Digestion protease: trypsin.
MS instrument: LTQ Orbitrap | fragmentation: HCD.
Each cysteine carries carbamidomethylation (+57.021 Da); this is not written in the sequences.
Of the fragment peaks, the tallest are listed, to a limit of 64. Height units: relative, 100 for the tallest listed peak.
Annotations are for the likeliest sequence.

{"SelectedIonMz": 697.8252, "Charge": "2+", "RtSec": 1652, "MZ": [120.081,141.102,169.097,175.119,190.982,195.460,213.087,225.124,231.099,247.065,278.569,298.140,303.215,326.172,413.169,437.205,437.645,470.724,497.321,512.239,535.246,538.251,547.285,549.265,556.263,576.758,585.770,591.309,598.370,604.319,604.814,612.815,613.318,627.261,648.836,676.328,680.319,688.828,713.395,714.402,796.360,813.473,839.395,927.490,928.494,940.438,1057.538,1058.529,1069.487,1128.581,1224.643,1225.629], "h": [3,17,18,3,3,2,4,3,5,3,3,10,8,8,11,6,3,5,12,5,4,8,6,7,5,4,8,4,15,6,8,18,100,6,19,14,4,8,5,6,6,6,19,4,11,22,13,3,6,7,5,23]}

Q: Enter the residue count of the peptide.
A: Peptide length = 11 residues.

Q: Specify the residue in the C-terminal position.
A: K = lysine.

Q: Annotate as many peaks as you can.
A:
m/z 303.22: y2
m/z 547.29: y4
m/z 676.33: y5
m/z 839.40: y6
m/z 940.44: y7
m/z 470.72: y7++
m/z 1069.49: y8
m/z 535.25: y8++
m/z 585.77: y9++
m/z 225.12: b2
m/z 326.17: b3
m/z 556.26: b5
m/z 576.76: y9-H2O++
m/z 437.21: b4-H2O
m/z 538.25: b5-H2O
m/z 688.83: p-H2O++

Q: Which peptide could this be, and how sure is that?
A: {"[Gln->pyro-Glu]-QLTETYEEDRK": "99%"}

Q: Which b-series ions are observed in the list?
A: b2, b3 and b5.